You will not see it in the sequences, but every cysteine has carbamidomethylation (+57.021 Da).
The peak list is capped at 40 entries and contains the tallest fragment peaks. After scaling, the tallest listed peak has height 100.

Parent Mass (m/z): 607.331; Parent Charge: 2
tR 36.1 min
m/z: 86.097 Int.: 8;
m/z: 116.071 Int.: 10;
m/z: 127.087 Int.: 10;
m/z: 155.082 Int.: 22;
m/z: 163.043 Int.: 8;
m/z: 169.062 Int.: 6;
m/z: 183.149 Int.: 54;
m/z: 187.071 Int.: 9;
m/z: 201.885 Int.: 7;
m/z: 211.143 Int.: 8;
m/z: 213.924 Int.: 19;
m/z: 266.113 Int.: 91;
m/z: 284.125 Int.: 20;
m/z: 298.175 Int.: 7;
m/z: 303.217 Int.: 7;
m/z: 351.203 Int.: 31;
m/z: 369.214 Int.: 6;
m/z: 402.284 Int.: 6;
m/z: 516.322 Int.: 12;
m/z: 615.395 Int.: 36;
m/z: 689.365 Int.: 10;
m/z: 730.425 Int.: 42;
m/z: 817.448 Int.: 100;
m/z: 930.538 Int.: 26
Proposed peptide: EGPLSDVNVRK, 0.99
Modifications: none
Chemical formula: C51H88N16O18
Monoisotopic mass: 1212.6463 Da
Intensity explained: 84%
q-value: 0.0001
Annotated peaks:
86.10 → L/I immonium
127.09 → internal GP-CO
155.08 → internal GP
169.06 → b2-H2O
183.15 → internal PL-CO
187.07 → b2
211.14 → internal PL
266.11 → b3-H2O
284.13 → b3
298.18 → internal PLS
303.22 → y2
402.28 → y3
516.32 → y4
615.40 → y5
730.43 → y6
817.45 → y7
930.54 → y8

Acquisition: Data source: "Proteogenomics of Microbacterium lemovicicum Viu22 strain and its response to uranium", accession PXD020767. Sample from Microbacterium sp. LEw-1055. Sample details: strain: Viu22. Proteins were cut into peptides with trypsin. Instrument for these spectra: Q Exactive HF.